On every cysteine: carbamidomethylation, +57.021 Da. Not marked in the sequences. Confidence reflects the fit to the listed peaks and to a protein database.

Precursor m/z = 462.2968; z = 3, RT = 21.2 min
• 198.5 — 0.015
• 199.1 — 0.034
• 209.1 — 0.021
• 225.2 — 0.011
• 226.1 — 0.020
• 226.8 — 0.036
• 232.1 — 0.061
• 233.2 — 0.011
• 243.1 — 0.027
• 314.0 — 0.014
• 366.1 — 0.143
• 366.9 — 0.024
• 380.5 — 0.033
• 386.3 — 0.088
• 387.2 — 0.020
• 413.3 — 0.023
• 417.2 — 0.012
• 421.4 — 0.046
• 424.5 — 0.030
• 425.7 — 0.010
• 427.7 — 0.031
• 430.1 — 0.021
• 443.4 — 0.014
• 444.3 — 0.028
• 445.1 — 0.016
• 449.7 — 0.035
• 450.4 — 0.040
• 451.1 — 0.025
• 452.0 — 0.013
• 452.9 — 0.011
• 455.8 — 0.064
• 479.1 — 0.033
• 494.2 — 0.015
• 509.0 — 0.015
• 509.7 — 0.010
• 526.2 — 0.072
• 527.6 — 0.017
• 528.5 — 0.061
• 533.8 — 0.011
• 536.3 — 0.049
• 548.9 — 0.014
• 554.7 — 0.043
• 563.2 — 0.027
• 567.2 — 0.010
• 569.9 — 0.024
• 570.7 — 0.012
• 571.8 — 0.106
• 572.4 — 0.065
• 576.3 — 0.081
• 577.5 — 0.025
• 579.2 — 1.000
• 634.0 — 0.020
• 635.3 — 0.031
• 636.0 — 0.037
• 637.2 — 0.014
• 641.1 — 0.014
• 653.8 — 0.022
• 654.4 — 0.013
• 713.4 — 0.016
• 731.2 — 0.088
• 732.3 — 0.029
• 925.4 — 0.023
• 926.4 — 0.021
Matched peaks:
731.2	y7
366.1	y7++
536.3	y10++
571.8	y11++
636.0	y12++
243.1	b2
413.3	b4
526.2	b5
576.3	b11-NH3++
732.3	y7 13C
Best match: NKAVIKPAVVFAK
ID confidence: 99%
Competing matches: none
Mods: none
Precursor error: +6.0 ppm
Source protein: PTS system D-fructose-specific IIA component (F1P-forming) (Frc family) /PTS system D-fructose-specific IIB component (F1P-forming) (Frc family) /PTS system D-fructose-specific IIC component (F1P-f... (C8U37_1321, A0A2T5I8B6)
Species: Trichococcus patagoniensis
Neutral mass: 1383.869 Da
Stretches of unproven order: P7-K13

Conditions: The sample is from Trichococcus patagoniensis. Conditions of this sample: strain: DSM 18806T; material: cells; treatment: growth at 0 °C; extract: French press lysate, in-gel tryptic digest; fraction: gel slice b. For digestion, trypsin was used. Acquired on LTQ Orbitrap with CID. Fragments were measured at unit resolution, so match them within 0.5 m/z.